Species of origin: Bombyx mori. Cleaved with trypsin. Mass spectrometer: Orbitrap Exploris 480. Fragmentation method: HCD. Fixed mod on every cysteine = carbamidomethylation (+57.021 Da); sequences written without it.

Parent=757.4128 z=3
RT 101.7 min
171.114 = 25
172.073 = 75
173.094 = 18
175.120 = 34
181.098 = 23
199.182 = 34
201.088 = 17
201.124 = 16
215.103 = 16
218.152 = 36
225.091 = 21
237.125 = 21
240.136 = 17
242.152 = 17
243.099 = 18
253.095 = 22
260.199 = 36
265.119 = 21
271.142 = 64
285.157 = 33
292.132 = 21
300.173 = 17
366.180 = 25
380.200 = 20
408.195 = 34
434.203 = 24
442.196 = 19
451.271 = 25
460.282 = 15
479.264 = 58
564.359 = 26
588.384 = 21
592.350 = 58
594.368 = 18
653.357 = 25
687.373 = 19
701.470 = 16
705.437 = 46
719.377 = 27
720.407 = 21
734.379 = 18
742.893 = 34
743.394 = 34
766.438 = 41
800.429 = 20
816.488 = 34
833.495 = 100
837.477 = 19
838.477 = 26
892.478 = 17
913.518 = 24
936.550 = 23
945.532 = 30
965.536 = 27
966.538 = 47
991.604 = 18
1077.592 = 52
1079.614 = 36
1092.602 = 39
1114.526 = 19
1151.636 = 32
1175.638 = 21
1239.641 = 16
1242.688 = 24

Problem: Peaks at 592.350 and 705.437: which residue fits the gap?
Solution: Here the gap is 113.087, a match for leucine or isoleucine (L/I) with its residue mass of 113.084.

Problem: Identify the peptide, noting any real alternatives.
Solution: LLDHILQPTM[Oxidation]FEDIKEIAK (confident)

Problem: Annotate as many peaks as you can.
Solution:
mz,ion
199.182,a2
201.124,y2-17
218.152,y2
240.136,b4^2
366.180,internal LDH
451.271,a4
460.282,y4
479.264,b4
564.359,a5
592.350,b5
687.373,y12-64^2
705.437,b6
719.377,y12^2
816.488,y7
833.495,b7
913.518,b8-17
945.532,y8
1092.602,y9
1175.638,y10-64
1239.641,y10